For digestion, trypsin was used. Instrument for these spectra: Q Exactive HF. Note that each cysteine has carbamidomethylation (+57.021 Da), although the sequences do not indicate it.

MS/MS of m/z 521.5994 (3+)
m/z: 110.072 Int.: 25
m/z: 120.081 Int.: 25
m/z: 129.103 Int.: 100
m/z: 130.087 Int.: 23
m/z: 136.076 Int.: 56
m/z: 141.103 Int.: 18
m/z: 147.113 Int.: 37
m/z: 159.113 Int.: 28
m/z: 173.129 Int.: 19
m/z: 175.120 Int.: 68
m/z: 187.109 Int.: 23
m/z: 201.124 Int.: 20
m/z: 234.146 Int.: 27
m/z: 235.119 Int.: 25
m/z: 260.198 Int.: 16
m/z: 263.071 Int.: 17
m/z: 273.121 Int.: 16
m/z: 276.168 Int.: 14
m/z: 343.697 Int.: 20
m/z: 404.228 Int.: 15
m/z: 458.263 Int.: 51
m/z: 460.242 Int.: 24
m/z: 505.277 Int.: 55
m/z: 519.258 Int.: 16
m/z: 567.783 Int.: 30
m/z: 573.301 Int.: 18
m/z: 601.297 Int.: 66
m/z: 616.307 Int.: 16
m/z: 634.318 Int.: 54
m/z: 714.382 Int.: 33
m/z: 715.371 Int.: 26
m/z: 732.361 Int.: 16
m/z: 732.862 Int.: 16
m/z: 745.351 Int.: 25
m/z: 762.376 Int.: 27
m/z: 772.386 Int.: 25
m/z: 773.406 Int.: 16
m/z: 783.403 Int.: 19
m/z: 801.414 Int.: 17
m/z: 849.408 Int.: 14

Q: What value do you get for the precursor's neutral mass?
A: 1561.776 Da = 3 × (m/z − 1.00728).

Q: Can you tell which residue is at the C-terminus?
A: Arginine (R)

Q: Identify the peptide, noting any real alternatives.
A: VSREELSQETQTR, 99%

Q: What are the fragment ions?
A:
- 175.120: y_1
- 276.168: y_2
- 404.228: y_3
- 505.277: y_4
- 634.318: y_5
- 762.376: y_6
- 849.408: y_7
- 732.361: y_12 2+
- 187.109: b_2
- 601.297: b_5
- 714.382: b_6
- 801.414: b_7
- 616.307: y_5-H2O
- 745.351: y_6-NH3
- 783.403: b_7-H2O
- 159.113: a_2
- 573.301: a_5
- 173.129: int LS-CO
- 201.124: int LS
- 732.862: y_12 2+ 13C

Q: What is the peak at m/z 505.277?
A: The peak at m/z 505.277 is assigned to y_4, which represents the last 4 residues (TQTR), charge 1+.